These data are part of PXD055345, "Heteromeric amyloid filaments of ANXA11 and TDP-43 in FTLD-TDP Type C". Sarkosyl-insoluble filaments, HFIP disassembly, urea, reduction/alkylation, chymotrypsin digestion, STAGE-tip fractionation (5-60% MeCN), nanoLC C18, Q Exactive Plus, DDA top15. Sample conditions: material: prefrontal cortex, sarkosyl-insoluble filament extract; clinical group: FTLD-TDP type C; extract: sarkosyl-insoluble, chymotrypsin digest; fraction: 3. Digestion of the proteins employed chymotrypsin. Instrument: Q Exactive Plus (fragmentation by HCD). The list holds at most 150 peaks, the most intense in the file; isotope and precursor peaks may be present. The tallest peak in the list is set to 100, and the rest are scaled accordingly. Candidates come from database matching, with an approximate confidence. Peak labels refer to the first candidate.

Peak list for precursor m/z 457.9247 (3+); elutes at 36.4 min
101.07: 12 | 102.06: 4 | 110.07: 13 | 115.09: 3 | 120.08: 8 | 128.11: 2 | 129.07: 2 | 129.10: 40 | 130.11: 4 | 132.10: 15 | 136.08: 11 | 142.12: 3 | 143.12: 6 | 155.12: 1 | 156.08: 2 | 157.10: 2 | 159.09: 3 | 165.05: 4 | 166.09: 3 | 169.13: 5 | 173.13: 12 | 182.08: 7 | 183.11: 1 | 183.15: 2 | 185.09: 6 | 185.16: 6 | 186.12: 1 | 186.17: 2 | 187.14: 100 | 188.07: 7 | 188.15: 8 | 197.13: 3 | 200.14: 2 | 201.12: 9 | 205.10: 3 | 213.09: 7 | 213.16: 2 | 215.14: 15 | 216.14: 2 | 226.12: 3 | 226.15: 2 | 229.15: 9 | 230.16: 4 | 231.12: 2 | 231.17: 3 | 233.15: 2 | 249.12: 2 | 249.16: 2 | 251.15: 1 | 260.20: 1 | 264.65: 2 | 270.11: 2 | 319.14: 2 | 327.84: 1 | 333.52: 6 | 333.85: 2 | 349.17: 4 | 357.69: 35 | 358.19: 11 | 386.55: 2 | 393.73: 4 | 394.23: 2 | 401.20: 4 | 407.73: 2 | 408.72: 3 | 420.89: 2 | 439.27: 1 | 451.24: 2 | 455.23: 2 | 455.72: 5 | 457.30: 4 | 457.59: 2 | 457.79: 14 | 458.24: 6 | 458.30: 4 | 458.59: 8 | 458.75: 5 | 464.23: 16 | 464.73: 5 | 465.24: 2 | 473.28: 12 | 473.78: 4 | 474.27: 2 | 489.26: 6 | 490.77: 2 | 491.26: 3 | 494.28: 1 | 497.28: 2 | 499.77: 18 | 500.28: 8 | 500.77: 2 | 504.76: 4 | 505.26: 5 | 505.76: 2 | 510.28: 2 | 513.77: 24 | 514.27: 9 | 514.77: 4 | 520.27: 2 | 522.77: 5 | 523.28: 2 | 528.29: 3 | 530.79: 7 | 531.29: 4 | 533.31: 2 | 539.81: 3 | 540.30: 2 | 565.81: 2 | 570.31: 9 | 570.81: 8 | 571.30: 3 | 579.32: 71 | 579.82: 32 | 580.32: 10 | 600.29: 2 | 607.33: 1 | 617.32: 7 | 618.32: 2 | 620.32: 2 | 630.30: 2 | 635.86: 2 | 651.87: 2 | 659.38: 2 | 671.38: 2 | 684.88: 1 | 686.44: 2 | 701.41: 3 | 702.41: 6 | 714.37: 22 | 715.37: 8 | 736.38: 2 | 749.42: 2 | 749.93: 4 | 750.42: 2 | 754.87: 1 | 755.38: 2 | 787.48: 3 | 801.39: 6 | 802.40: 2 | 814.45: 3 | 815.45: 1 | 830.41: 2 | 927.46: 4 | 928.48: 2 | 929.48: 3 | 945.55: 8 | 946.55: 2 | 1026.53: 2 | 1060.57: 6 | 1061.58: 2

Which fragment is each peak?
y1 +L (132.10), y2 +V (231.17), y6 (659.38), y7 +K (787.48), y9 +GT (945.55), y9^2 (473.28), y10 +D (1060.57), y10^2 (530.79), y11^2 +P (579.32), y11^3 (386.55), y12^2 +L (635.86), b2 +TL (215.14), b11^2 (571.30), y2-H2O (213.16), y11-H2O^2 (570.31), b2-H2O (197.13), a2 (187.14), internal-PDG (270.11), immonium Q (101.07), a2 M+1 (188.15), b2 M+1 (216.14), y9^2 M+1 (473.78), y10^2 M+1 (531.29), y11-H2O^2 M+1 (570.81), y11^2 M+1 (579.82), y11^2 M+2 (580.32), y9 M+1 (946.55), y10 M+1 (1061.58)

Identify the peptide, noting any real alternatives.
- TLPDGTKRSGQVL | 99%